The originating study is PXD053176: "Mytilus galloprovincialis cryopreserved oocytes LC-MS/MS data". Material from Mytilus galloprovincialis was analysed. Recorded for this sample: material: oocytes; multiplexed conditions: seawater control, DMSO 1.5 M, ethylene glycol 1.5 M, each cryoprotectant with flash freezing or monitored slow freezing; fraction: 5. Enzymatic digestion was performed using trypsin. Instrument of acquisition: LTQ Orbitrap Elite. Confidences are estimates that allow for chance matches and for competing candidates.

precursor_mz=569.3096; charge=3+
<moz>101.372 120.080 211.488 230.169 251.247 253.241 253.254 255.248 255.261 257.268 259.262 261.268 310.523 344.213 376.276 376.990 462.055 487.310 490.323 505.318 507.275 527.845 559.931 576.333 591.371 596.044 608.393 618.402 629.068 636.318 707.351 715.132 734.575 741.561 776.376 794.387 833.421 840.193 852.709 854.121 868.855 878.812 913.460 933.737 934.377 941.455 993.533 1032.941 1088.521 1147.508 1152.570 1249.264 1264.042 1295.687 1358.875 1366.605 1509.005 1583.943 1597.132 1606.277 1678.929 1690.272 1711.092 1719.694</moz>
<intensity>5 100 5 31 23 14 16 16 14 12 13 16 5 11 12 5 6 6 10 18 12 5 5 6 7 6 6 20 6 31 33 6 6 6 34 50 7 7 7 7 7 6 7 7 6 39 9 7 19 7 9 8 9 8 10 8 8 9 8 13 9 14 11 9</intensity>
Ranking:
1. [TMT6plex]-NYEASFFLEK[TMT6plex], confident
Modified residues: a TMT 6/10/11-plex tag on the N-terminus and a TMT 6/10/11-plex tag on K10; Precursor mass error: -3.5 ppm; Bond coverage: 9 of 9; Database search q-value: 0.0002
Interpreted peaks: y1 +K[TMT6plex] (376.276), y2 +E (505.318), y3 +L (618.402), b1 +[TMT6plex]-N (344.213), b2 +Y (507.275), b3 +E (636.318), b4 +A (707.351), b5 +S (794.387), b6 +F (941.455), b7 +F (1088.521), y2-18 (487.310), b5-18 (776.376), a6 (913.460), imm F (120.080), whole tag (230.169)